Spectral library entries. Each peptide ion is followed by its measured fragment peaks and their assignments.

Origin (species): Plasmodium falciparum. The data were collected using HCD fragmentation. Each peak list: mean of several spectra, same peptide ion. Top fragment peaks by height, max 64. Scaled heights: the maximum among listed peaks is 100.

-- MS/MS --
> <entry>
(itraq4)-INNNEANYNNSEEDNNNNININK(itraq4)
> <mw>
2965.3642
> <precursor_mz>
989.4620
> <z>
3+
idx	peak_mz	relative abundance (%)	annotation
1	110.071	24
2	136.076	29	immonium Y
3	145.108	22	tag ion
4	167.045	6
5	184.072	14	internal NS-H2O
6	185.056	5
7	195.040	10
8	195.076	3
9	202.083	9	internal NS
10	211.082	4
11	212.067	21
12	226.082	6
13	228.182	10
14	229.093	30	internal NN
15	230.077	8	internal DN
16	241.082	4
17	246.193	4
18	258.193	7	b(1)+
19	278.114	8	internal NY
20	281.088	6
21	289.210	5
22	291.215	78	y(1)+
23	299.098	6
24	301.198	7
25	309.083	12
26	310.067	3
27	326.110	11
28	372.237	10	b(2)+
29	388.232	28	y(2)-NH3+
30	403.254	7
31	405.258	96	y(2)+
32	423.125	5
33	440.152	6
34	518.343	41	y(3)+
35	539.258	9
36	572.328	7
37	614.371	5	y(4)-H2O+
38	615.360	16	y(4)-NH3+
39	630.378	6
40	632.386	100	y(4)+
41	701.367	10	a(5)+
42	712.339	8	b(5)-NH3+
43	729.366	55	b(5)+
44	745.470	22	y(5)+
45	800.403	41	b(6)+
46	859.513	19	y(6)+
47	897.423	12	b(7)-NH3+
48	914.446	45	b(7)+
49	973.556	11	y(7)+
50	1077.508	14	b(8)+
Estimated confidence: 99%

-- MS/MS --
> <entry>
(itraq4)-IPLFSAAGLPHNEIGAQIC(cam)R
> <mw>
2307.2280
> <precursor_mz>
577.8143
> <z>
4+
idx	peak_mz	relative abundance (%)	annotation
1	101.071	13	immonium Q
2	102.055	19	immonium E
3	110.072	30	immonium H
4	129.103	19
5	131.082	15	internal SA-CO
6	136.076	36
7	142.087	11
8	143.118	31
9	145.108	35	tag ion
10	159.077	12	internal SA
11	159.092	41
12	166.062	18
13	169.134	27
14	175.120	32	y(1)+
15	183.150	33	internal PL-CO
16	197.129	18
17	198.077	67
18	200.104	10	internal AQ
19	207.125	20	internal PH-CO
20	211.145	27	internal PL
21	217.098	14
22	230.199	16	a(1)+
23	235.120	62	internal PH
24	242.151	10	internal QI
25	254.150	10
26	258.195	47	b(1)+
27	261.158	22	internal LF
28	291.216	62
29	318.125	11	y(2)-NH3+
30	329.220	24
31	335.151	18	y(2)+
32	342.715	26
33	349.164	12	internal PHN
34	364.237	14
35	378.233	11
36	390.285	17
37	404.301	13
38	427.236	13
39	440.337	10	a(3)+
40	448.236	24	y(3)+
41	468.333	100	b(3)+
42	478.207	20	internal PHNE
43	555.331	45
44	591.290	10	internal PHNEI
45	599.295	31	y(10)++
46	604.289	14
47	615.403	27	b(4)+
48	639.315	10	y(11)-NH3++
49	647.333	11	y(5)+
50	647.823	66	y(11)++
51	667.343	13
52	668.357	42
53	684.424	46	b(5)-H2O+
54	702.436	15	b(5)+
55	704.354	67	y(6)+
56	732.875	10	y(13)++
57	755.463	10	b(6)-H2O+
58	768.397	12	y(14)++
59	781.444	30
60	817.438	24	y(7)+
61	946.482	20	y(8)+
62	1060.526	49	y(9)+
63	1197.585	10	y(10)+
64	1294.637	17	y(11)+
Estimated confidence: 99%

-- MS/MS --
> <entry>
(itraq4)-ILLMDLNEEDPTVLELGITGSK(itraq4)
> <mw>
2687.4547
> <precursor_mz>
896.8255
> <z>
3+
idx	peak_mz	relative abundance (%)	annotation
1	110.071	15
2	127.086	9
3	129.102	8
4	136.076	22
5	145.108	15	tag ion
6	157.098	8
7	167.082	5
8	171.113	12	internal LG
9	175.119	7
10	181.097	36	internal PT-H2O
11	183.113	6	internal TV-H2O
12	183.149	8
13	197.128	9	internal IT-H2O
14	199.072	8
15	199.108	19	internal PT
16	201.124	10	internal TV
17	213.087	5	internal DP
18	215.139	11	internal IT
19	216.098	7	internal NE-CO
20	226.118	5
21	227.103	17
22	228.135	5	internal LN
23	228.183	9
24	229.119	6	internal DL
25	241.082	8	internal EE-H2O
26	243.134	21	internal LE
27	244.093	9	internal NE
28	258.194	7	b(1)+
29	259.092	9	internal EE
30	270.182	8
31	278.114	6
32	280.165	15	internal PTV-H2O
33	286.140	6
34	291.215	56	y(1)+
35	296.124	17
36	298.177	11	internal PTV
37	371.278	16	b(2)+
38	378.247	29	y(2)+
39	402.247	6
40	404.299	7
41	435.269	78	y(3)+
42	456.367	9	a(3)+
43	484.362	40	b(3)+
44	518.307	6	y(4)-H2O+
45	534.312	7
46	536.317	95	y(4)+
47	540.304	8	internal PTVLE
48	543.804	7
49	615.404	24	b(4)+
50	649.403	33	y(5)+
51	688.412	8	y(6)-H2O+
52	704.418	7
53	706.423	100	y(6)+
54	730.430	60	b(5)+
55	805.416	12
56	819.507	35	y(7)+
57	843.514	27	b(6)+
58	948.552	20	y(8)+
59	957.559	17	b(7)+
60	1061.636	16	y(9)+
61	1086.597	11	b(8)+
62	1215.639	12	b(9)+
63	1313.648	7	b(10)-NH3+
64	1330.672	28	b(10)+
Estimated confidence: 99%

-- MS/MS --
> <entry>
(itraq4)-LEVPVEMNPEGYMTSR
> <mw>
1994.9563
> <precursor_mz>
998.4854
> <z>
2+
idx	peak_mz	relative abundance (%)	annotation
1	110.071	2
2	136.076	3	immonium Y
3	138.054	1
4	141.066	2
5	141.102	1
6	145.108	9	tag ion
7	145.113	2
8	156.065	1
9	167.081	2
10	169.133	6	internal VP-CO
11	173.129	1
12	175.118	2	y(1)+
13	183.113	1
14	184.060	1
15	186.087	1
16	195.076	2
17	197.128	4	internal VP
18	199.107	2	internal PE-CO
19	211.009	2
20	227.102	2	internal PE
21	230.197	4	a(1)+
22	258.193	12	b(1)+
23	284.123	2	internal PEG
24	291.214	4
25	326.170	4	internal EVP
26	359.240	10	a(2)+
27	363.198	4	y(3)+
28	385.232	3
29	386.254	2
30	387.236	52	b(2)+
31	388.268	2
32	425.965	1
33	440.298	3
34	456.305	3
35	457.210	2	internal PVEM
36	458.187	1
37	458.309	36	a(3)+
38	464.297	2
39	468.293	3	b(3)-H2O+
40	477.212	1	y(4)-NH3+
41	484.301	8
42	486.304	100	b(3)+
43	494.239	5	y(4)+
44	527.294	3
45	541.224	1
46	554.229	2
47	571.253	4	internal PVEMN
48	583.357	7	b(4)+
49	604.323	2
50	657.301	3	y(5)+
51	661.266	1
52	662.325	14
53	670.323	2
54	682.421	4	b(5)+
55	697.295	1	y(6)-NH3+
56	714.323	21	y(6)+
57	755.838	1	y(13)++
58	756.340	2	y(13)++ iso1
59	811.468	6	b(6)+
60	923.394	3	y(8)-NH3+
61	940.418	18	y(8)+
62	1054.459	4	y(9)+
63	1185.496	1	y(10)+
64	1510.657	3	y(13)+
Estimated confidence: 99%